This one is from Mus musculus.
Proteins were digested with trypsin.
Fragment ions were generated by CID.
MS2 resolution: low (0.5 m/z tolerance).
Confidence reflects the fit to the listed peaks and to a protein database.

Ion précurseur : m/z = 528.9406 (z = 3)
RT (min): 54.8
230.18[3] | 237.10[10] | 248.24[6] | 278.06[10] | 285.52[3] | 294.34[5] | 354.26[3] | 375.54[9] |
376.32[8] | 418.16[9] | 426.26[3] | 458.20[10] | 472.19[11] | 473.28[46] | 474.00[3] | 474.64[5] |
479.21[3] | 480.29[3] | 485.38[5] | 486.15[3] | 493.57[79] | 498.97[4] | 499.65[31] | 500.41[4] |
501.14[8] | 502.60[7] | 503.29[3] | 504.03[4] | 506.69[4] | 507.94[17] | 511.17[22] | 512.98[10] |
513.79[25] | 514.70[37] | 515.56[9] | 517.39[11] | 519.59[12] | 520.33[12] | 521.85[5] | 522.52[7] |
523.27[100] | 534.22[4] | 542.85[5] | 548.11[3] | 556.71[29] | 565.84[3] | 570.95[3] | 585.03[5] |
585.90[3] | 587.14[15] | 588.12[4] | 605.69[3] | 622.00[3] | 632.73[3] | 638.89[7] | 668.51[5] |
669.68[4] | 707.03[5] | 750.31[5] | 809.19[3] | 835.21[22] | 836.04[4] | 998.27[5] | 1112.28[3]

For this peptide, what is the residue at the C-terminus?
That is lysine (K).

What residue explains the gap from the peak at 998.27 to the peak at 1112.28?
The step is 114.01; asparagine (N) has residue mass 114.04 and matches it.

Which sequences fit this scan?
[TMT6plex]-MC[Carbamidomethyl]WQYNPK[TMT6plex]
Posterior probability: 0.99

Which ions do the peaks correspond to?
parent-H2O+++	523.27
y2+	473.28
b5++	499.65
b6++	556.71
b4+	835.21
y3+	587.14
y2++	237.10
b4++	418.16
y4++	375.54
b5+	998.27
y4+	750.31
b4+ M+1	836.04
y3+ M+1	588.12
b6+	1112.28

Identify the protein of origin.
Insulin-like growth factor 1 receptor (Igf1r, Q60751), residues 1249 to 1256.

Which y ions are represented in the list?
y2, y3 and y4.

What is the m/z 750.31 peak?
The peak at m/z 750.31 is assigned to y4+, which represents the last 4 residues (YNPK), charge 1+.